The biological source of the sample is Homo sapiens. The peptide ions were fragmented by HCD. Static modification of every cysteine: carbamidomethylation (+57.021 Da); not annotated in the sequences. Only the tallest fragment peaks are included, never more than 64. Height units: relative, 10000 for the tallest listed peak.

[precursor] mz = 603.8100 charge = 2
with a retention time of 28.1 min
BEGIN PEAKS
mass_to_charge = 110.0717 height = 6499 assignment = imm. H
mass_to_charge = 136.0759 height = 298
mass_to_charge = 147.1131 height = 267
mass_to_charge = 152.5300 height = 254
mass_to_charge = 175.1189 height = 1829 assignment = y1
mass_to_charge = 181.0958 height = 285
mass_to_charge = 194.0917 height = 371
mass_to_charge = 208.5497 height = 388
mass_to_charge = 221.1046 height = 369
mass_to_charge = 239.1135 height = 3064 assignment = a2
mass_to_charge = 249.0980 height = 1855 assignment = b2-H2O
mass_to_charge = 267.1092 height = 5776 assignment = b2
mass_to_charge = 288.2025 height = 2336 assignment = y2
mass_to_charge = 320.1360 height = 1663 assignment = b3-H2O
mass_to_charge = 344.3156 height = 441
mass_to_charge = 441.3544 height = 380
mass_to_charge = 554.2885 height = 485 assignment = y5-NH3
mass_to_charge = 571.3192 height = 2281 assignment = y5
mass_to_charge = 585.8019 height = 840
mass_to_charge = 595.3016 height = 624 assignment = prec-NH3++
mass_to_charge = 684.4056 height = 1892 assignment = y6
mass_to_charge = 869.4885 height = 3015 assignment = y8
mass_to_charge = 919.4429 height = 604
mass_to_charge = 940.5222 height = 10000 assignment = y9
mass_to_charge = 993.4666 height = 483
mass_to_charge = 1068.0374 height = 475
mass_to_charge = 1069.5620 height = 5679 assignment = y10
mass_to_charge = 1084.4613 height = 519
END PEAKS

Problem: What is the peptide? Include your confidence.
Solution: HEAGQLGPEIR [very likely]

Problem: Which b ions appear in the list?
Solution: b2.

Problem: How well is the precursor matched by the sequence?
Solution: Calculation gives m/z 603.8149, hence an error of -8.1 ppm.

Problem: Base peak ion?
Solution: m/z 940.5222 is labelled y9, which refers to the last 9 residues (AGQLGPEIR), charge 1+.

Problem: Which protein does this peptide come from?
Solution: Scavenger receptor class A member 3 (SCARA3, Q6AZY7), residues 120 to 130.